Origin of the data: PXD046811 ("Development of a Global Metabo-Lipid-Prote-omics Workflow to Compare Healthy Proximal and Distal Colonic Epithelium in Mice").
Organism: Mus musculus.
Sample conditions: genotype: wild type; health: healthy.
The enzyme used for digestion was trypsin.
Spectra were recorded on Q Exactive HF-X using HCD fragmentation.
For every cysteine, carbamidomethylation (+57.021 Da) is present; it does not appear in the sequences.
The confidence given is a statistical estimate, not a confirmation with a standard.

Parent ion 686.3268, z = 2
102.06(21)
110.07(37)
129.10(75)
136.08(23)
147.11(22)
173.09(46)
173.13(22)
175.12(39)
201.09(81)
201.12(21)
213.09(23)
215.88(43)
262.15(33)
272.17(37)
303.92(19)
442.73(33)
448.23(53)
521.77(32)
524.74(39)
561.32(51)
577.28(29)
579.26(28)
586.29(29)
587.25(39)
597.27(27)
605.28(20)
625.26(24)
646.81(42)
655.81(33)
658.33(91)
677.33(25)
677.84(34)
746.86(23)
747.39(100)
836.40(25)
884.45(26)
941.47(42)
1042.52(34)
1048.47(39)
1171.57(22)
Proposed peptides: {"AEETGHWLWSR": "99%"}
Molecular formula: C62H86N18O18
Monoisotopic mass: 1370.6367 Da
Precursor mass error: +1.7 ppm
Share of listed intensity explained: 53%
Neutral mass: 1370.639 Da
Order taken from the database: A1-E2
Peak labels: immonium E at 102.06, immonium H at 110.07, a2 at 173.09, y1 at 175.12, b2 at 201.09, y2 at 262.15, y6 2+ at 442.73, y3 at 448.23, y8 2+ at 521.77, y4 at 561.32, y9-H2O 2+ at 577.28, y9 2+ at 586.29, a6 at 597.27, b6 at 625.26, p-H2O 2+ at 677.33, y5 at 747.39, y6 at 884.45, y7 at 941.47, y8 at 1042.52, y9 at 1171.57